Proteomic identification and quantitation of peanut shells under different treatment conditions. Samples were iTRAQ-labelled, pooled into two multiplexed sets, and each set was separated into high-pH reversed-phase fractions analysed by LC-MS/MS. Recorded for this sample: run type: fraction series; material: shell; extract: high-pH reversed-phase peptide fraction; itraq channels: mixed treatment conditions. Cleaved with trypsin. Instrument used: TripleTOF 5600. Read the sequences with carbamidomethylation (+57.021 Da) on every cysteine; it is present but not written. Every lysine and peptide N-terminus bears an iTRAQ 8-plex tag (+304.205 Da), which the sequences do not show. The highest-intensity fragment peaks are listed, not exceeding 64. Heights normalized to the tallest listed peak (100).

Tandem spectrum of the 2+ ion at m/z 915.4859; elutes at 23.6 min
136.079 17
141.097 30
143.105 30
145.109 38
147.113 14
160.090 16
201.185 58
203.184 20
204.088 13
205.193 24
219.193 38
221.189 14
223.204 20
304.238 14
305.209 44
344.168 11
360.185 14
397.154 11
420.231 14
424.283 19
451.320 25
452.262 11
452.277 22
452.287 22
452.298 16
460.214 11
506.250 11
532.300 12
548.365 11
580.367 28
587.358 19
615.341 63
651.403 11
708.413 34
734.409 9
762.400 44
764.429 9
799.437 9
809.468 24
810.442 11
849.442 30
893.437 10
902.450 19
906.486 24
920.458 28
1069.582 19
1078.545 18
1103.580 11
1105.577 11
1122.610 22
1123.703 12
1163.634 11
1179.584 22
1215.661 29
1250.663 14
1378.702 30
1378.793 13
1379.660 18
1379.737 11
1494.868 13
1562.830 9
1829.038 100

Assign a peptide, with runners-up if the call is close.
FYFSATTGAEK
Assignment confidence: 99%
Other candidates: nothing close

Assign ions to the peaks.
305.209 -> cleaved tag, 424.283 -> a1, 451.320 -> y1, 452.277 -> b1, 580.367 -> y2, 587.358 -> a2, 615.341 -> b2, 651.403 -> y3, 708.413 -> y4, 734.409 -> a3, 762.400 -> b3, 809.468 -> y5, 849.442 -> b4, 906.486 -> prec-H2O^2+, 1179.584 -> b8, 1215.661 -> y9, 1378.702 -> y10, 1379.660 -> b10

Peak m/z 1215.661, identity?
For m/z 1215.661, the assignment is y9: the last 9 residues (FSATTGAEK), charge 1+.

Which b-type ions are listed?
b1, b2, b3, b4, b8 and b10.

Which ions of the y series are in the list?
y1, y2, y3, y4, y5, y9 and y10.